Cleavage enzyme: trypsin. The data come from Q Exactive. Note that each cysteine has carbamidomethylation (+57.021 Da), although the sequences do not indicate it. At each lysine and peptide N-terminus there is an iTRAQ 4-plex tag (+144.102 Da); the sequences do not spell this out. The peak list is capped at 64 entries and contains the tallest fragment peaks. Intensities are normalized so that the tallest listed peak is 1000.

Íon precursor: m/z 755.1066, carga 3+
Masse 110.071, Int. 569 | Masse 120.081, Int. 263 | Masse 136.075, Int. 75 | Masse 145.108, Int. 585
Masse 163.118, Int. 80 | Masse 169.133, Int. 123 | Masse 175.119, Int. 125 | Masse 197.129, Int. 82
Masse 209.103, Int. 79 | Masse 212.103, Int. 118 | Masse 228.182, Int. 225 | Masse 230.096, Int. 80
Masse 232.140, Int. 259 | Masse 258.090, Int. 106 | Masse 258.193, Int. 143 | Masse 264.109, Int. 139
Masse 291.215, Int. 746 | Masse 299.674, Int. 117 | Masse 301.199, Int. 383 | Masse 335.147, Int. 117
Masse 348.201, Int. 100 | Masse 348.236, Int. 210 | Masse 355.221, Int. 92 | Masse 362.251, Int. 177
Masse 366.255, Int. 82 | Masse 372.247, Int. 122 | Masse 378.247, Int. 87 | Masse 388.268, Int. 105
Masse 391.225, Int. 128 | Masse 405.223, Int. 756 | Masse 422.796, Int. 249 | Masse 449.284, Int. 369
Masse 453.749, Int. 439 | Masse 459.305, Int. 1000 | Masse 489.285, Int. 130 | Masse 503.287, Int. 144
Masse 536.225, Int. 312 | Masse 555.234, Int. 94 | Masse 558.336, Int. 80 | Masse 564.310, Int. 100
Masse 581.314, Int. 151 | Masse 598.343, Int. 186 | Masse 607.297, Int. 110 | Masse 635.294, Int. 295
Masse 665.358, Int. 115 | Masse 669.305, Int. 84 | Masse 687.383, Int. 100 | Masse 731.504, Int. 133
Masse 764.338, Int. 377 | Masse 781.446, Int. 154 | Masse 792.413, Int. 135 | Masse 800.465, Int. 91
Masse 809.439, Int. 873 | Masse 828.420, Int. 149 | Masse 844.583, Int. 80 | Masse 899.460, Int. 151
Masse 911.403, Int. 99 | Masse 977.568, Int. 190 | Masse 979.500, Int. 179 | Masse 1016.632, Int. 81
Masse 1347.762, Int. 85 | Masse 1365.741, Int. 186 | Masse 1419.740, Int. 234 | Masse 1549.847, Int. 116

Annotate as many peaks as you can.
145.108 (cleaved tag); 169.133 (int. PV-CO); 197.129 (int. PV); 212.103 (int. PN); 291.215 (y1); 299.674 (b4²⁺); 348.201 (b5²⁺); 355.221 (b2-NH3); 362.251 (y2); 366.255 (y4²⁺); 372.247 (b2); 405.223 (b6²⁺); 422.796 (y5²⁺); 453.749 (b7²⁺); 459.305 (y3); 503.287 (b8²⁺); 558.336 (int. GDLK); 581.314 (b4-NH3); 598.343 (b4); 731.504 (y4); 781.446 (a6); 792.413 (b6-NH3); 809.439 (b6); 844.583 (y5); 1016.632 (y7); 1419.740 (b12)

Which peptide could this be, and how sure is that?
ARPEPNPVIEGDLKPAK, 99%

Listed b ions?
b2, b4, b5, b6, b7, b8 and b12.

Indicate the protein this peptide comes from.
NADH dehydrogenase [ubiquinone] 1 alpha subcomplex subunit 8 (Ndufa8, Q9DCJ5), residues 146 to 162.